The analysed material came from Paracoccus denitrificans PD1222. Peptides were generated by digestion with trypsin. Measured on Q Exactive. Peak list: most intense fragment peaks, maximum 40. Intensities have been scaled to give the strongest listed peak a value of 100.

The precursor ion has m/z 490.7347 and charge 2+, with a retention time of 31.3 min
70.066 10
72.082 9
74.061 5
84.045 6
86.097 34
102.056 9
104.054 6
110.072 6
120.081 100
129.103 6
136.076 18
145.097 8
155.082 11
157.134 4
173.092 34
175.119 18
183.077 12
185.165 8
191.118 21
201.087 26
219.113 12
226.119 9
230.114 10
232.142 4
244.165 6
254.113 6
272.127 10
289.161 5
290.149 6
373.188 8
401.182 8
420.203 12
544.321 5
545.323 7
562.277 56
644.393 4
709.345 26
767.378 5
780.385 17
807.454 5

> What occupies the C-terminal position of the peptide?
R = arginine.

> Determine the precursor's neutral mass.
Computed: 979.455 Da. Method: (m/z − 1.00728) × 2.

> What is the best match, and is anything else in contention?
EAAFAAMNR
Estimated confidence: 99%

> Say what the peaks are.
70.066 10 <none>
72.082 9 <none>
74.061 5 <none>
84.045 6 <imm E-H2O>
86.097 34 <none>
102.056 9 <a1>
104.054 6 <imm M>
110.072 6 <none>
120.081 100 <imm F>
129.103 6 <none>
136.076 18 <none>
145.097 8 <none>
155.082 11 <none>
157.134 4 <none>
173.092 34 <a2>
175.119 18 <y1>
183.077 12 <b2-H2O>
185.165 8 <none>
191.118 21 <AF-CO internal>
201.087 26 <b2>
219.113 12 <AF internal>
226.119 9 <none>
230.114 10 <none>
232.142 4 <none>
244.165 6 <none>
254.113 6 <b3-H2O>
272.127 10 <b3>
289.161 5 <y2>
290.149 6 <AAF internal>
373.188 8 <none>
401.182 8 <b4-H2O>
420.203 12 <y3>
544.321 5 <none>
545.323 7 <none>
562.277 56 <y5>
644.393 4 <none>
709.345 26 <y6>
767.378 5 <none>
780.385 17 <y7>
807.454 5 <none>

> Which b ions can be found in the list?
b2 and b3.

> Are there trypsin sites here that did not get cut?
None.

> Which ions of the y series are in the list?
y1, y2, y3, y5, y6 and y7.